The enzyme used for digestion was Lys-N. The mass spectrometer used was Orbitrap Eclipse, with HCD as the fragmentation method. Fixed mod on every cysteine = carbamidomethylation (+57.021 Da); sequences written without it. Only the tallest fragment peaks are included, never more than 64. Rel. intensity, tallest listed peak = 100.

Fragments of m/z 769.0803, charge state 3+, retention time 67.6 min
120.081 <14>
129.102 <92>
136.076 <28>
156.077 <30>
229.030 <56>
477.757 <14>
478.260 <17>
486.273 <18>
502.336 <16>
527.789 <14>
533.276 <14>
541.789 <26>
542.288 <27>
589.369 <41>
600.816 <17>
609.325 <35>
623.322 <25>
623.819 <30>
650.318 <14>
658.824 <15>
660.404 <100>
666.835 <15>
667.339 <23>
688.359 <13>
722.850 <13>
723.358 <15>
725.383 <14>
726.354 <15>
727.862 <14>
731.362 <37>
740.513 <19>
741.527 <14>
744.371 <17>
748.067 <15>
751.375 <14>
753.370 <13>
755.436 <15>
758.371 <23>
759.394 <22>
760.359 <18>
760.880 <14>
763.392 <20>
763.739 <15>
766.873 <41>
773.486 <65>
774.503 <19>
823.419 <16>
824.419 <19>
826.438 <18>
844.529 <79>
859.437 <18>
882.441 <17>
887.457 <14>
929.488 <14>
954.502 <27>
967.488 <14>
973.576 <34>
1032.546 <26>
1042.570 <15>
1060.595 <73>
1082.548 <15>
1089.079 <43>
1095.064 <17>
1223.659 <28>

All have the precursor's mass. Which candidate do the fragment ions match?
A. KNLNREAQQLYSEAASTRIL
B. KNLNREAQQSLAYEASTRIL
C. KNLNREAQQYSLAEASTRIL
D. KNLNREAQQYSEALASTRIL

Candidate D. Number of matched b and y ions: 10 for A, 10 for B, 14 for C and 18 for D.

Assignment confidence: very strong, 99%
Assigned peaks:
- imm(Y), 136.076
- b8(2+), 477.757
- y4, 502.336
- b9-NH3(2+), 533.276
- b9(2+), 541.789
- b9(2+) iso1, 542.288
- y5, 589.369
- b10(2+), 623.322
- b10(2+) iso1, 623.819
- y6, 660.404
- b11(2+), 666.835
- b11(2+) iso1, 667.339
- b12-NH3(2+), 722.850
- b12-NH3(2+) iso1, 723.358
- b12(2+), 731.362
- b13-NH3(2+), 758.371
- precursor-NH3(3+), 763.392
- b13(2+), 766.873
- y7, 773.486
- b14(2+), 823.419
- b7, 826.438
- y8, 844.529
- b8, 954.502
- y9, 973.576
- y10-H2O, 1042.570
- y10, 1060.595
- y19(2+), 1089.079
- y11, 1223.659